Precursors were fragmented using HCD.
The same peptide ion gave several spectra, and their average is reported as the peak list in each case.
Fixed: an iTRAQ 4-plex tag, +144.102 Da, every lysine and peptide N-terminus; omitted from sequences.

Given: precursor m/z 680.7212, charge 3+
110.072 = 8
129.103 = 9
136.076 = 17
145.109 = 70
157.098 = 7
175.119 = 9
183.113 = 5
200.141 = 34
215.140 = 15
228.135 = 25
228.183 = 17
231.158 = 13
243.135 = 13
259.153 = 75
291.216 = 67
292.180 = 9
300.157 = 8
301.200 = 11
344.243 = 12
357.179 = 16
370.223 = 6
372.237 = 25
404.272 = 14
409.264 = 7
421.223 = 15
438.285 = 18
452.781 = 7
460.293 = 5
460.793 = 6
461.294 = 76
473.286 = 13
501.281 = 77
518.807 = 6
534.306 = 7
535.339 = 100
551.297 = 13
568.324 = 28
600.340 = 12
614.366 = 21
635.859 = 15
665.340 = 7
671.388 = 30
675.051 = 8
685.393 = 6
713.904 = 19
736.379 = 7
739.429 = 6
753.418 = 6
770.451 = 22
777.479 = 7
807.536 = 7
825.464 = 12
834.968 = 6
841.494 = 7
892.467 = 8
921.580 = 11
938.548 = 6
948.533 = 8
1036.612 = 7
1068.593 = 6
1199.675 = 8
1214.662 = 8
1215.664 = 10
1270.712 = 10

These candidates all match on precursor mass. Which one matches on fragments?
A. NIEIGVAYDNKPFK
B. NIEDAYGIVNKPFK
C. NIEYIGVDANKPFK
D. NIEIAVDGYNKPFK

Choice A (NIEIGVAYDNKPFK). Per candidate, the matched b and y ions number 24 for A, 13 for B, 13 for C and 16 for D.

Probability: 0.99
Fragment annotation:
| m/z | ion |
|---|---|
| 129.103 | internal-GV-CO |
| 136.076 | imm. Y |
| 145.109 | whole tag |
| 157.098 | internal-GV |
| 215.140 | internal-IE-CO |
| 228.135 | internal-GVA |
| 231.158 | a1 |
| 243.135 | internal-IE |
| 259.153 | b1 |
| 291.216 | y1 |
| 300.157 | internal-EIG |
| 344.243 | a2 |
| 372.237 | b2 |
| 404.272 | y4^2+ |
| 438.285 | y2 |
| 452.781 | y5-NH3^2+ |
| 461.294 | y5^2+ |
| 473.286 | a3 |
| 501.281 | b3 |
| 518.807 | y6^2+ |
| 535.339 | y3 |
| 600.340 | y7^2+ |
| 614.366 | b4 |
| 635.859 | y8^2+ |
| 665.340 | internal-YDNK |
| 671.388 | b5 |
| 675.051 | precursor-NH3^3+ |
| 685.393 | y9^2+ |
| 713.904 | y10^2+ |
| 753.418 | b11^2+ |
| 770.451 | b6 |
| 807.536 | y4 |
| 834.968 | y12^2+ |
| 841.494 | b7 |
| 921.580 | y5 |
| 1036.612 | y6 |
| 1199.675 | y7 |
| 1270.712 | y8 |